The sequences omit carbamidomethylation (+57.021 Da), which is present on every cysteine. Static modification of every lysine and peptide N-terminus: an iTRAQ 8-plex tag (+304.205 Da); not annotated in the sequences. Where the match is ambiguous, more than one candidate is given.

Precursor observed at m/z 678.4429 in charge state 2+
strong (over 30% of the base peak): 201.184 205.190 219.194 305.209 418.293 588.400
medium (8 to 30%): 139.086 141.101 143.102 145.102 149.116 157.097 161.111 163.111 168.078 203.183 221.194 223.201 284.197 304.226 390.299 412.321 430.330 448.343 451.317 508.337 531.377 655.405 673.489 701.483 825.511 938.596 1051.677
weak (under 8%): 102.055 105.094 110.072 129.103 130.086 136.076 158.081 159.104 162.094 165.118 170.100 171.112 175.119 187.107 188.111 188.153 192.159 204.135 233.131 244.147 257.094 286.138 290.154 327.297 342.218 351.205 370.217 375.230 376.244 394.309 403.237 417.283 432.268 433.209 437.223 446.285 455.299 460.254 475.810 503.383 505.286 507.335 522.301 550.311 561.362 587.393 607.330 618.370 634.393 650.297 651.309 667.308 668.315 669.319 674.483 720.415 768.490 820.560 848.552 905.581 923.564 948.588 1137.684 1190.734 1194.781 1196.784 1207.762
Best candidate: ILGLFGK, 99%
Modifications: only the fixed ones
Calculated mass: 1354.8798 Da
Share of listed intensity explained: 41%
Cleavages seen: 6 of 6
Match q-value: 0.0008
Observed mass: 1354.871 Da
Stretches of unproven order: none
Peaks accounted for: 284.197 [LGL internal] | 305.209 [whole tag] | 390.299 [a1] | 418.293 [b1] | 451.317 [y1] | 503.383 [a2] | 508.337 [y2] | 531.377 [b2] | 588.400 [b3] | 655.405 [y3] | 673.489 [a4] | 701.483 [b4] | 768.490 [y4] | 820.560 [a5] | 825.511 [y5] | 848.552 [b5] | 905.581 [b6] | 938.596 [y6]

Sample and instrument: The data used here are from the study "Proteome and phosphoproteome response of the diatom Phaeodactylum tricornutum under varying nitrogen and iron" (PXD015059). In terms of species, the sample is from Phaeodactylum tricornutum. Recorded for this sample: material: cells. Digestion protease: trypsin. Source instrument: LTQ Orbitrap Velos.